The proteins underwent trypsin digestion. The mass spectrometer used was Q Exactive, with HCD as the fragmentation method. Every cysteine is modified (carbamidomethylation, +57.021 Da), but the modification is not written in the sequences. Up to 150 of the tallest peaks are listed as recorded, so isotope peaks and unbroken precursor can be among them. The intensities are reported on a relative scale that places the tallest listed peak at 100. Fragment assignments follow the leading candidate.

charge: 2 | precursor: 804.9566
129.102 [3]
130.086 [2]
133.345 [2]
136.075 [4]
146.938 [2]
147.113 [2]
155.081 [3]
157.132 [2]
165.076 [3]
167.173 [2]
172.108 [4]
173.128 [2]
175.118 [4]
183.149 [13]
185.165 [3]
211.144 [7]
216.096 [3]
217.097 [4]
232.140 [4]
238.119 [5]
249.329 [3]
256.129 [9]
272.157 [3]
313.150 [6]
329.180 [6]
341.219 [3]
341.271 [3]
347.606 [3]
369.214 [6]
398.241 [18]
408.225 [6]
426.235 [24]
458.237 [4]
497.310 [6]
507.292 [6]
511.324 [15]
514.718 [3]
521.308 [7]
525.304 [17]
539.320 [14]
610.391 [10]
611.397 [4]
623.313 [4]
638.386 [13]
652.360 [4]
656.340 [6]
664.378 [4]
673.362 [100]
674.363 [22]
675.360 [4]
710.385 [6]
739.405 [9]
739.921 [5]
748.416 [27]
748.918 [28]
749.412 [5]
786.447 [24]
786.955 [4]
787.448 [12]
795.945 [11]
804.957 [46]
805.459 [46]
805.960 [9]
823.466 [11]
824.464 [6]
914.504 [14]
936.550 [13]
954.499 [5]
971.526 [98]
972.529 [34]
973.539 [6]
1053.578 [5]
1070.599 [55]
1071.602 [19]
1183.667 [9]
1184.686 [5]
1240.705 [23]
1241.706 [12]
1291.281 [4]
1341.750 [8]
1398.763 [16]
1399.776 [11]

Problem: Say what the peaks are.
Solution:
- 175.118: y1 +R
- 232.140: y2 +G
- 673.362: y7
- 786.447: y8 +I
- 914.504: y9 +Q
- 971.526: y10 +G
- 1070.599: y11 +V
- 1183.667: y12 +L
- 1240.705: y13 +G
- 1341.750: y14 +T
- 1398.763: y15 +G
- 748.416: y16^2 +P
- 211.144: b2 +LP
- 369.214: b4 +GT
- 426.235: b5 +G
- 539.320: b6 +L
- 638.386: b7 +V
- 823.466: b9 +GQ
- 936.550: b10 +I
- 656.340: y7-NH3
- 954.499: y10-NH3
- 1053.578: y11-NH3
- 739.405: y16-H2O^2
- 408.225: b5-H2O
- 521.308: b6-H2O
- 183.149: a2
- 341.219: a4
- 398.241: a5
- 511.324: a6
- 610.391: a7
- 795.945: precursor-H2O^2
- 804.957: precursor^2
- 155.081: PG internal
- 216.096: GTG internal
- 238.119: PGT-H2O internal
- 256.129: PGT internal
- 313.150: PGTG internal
- 329.180: GTGL internal
- 525.304: PGTGLV internal
- 611.397: a7+i
- 674.363: y7+i
- 748.918: y16^2+i
- 787.448: y8+i
- 805.459: precursor^2+i
- 805.960: precursor^2+2i
- 824.464: b9+i
- 972.529: y10+i
- 973.539: y10+2i
- 1071.602: y11+i
- 1241.706: y13+i
- 1399.776: y15+i

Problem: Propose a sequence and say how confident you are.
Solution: LPGTGLVGQIPSGSLGR, probability 99%

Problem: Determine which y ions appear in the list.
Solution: y1, y2, y7, y8, y9, y10, y11, y12, y13, y14, y15 and y16.

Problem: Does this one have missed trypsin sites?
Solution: The peptide contains none.

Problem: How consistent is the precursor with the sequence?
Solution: The error is -0.5 ppm relative to the theoretical m/z of 804.9570.